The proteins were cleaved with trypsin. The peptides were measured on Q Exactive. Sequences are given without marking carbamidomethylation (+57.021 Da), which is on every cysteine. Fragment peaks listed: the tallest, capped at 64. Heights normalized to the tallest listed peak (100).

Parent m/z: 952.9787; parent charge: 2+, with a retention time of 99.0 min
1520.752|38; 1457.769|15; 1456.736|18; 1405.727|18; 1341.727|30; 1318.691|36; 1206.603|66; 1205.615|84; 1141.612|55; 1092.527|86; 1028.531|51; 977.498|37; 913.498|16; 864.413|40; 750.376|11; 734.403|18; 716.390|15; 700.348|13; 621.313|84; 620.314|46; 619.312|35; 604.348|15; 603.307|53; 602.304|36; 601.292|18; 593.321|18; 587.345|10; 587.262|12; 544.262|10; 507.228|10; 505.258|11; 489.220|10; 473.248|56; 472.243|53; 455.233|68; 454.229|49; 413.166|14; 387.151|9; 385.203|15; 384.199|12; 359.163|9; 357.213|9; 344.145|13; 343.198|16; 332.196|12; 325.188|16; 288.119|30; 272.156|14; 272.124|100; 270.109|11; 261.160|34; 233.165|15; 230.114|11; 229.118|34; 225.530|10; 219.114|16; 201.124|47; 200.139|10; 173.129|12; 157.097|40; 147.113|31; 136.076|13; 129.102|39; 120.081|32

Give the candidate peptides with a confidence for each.
GVDLDSLLDLNM(ox)DELVK (99%)

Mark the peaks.
272.12,b3
1092.53,y9
1205.62,y10
1141.61,y10-CH4SO
603.31,y10 2+
1028.53,y9-CH4SO
864.41,y7
157.10,b2
129.10,a2
1520.75,y13
977.50,y8
1318.69,y11
147.11,y1
1341.73,y12-CH4SO
1405.73,y12
913.50,y8-CH4SO
344.15,int(DLD)
700.35,b7
587.26,b6
750.38,y6